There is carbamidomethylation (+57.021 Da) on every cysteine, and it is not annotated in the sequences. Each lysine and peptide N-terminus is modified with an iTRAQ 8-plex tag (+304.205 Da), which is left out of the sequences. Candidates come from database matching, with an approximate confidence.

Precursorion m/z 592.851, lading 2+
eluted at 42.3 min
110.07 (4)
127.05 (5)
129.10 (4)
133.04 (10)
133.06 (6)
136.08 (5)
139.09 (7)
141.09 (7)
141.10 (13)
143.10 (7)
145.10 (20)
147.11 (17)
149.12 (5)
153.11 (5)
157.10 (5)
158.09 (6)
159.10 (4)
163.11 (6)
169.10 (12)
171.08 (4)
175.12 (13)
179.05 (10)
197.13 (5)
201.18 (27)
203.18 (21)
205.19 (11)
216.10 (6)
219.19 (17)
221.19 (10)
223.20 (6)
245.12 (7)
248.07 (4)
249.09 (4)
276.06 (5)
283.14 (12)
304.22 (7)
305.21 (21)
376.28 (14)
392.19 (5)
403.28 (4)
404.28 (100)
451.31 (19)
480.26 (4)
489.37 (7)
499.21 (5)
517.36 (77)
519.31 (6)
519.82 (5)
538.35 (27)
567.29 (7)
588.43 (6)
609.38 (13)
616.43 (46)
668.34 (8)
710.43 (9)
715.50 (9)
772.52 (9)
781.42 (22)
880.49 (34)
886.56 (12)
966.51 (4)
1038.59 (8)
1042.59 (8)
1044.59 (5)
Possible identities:
1) VLTSAFSR (99%)
Molecular formula: C46[13C]7H89N14[15N]O15
Theoretical neutral mass: 1183.6868 Da
Protein match: N-terminal kinase-like protein (SCYL1, A0A8C2RXX7)
Location: 467-474
Taxon: Capra hircus
Order taken from the database: A5-S7
Ion assignments: y1-NH3 (158.09), y1 (175.12), y2-NH3 (245.12), a1 (376.28), y3-NH3 (392.19), b1 (404.28), y4 (480.26), a2 (489.37), b2 (517.36), y5 (567.29), y6 (668.34), y7 (781.42)
Probably co-isolated: VIVVGNPANTNCLTASK, 4+, precursor 592.34. Ions: y2 (538.35), y3 (609.38), b3 (616.43), y4 (710.43), b4 (715.50), b5 (772.52), b6 (886.56)

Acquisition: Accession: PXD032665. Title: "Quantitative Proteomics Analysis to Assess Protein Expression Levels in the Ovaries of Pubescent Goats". The specimen is from Capra hircus. Ovarian proteins extracted, trypsin digested, iTRAQ labelled and pooled; Easy-nLC 1200 C18 nano-LC (60 min gradient) coupled to Orbitrap Exploris 480, nano-ESI positive, data-dependent acquisition with HCD. Recorded for this sample: strain: Anhui white goat; material: ovary; itraq mix: prepubertal and pubertal ovaries. Proteins were subjected to digestion with trypsin.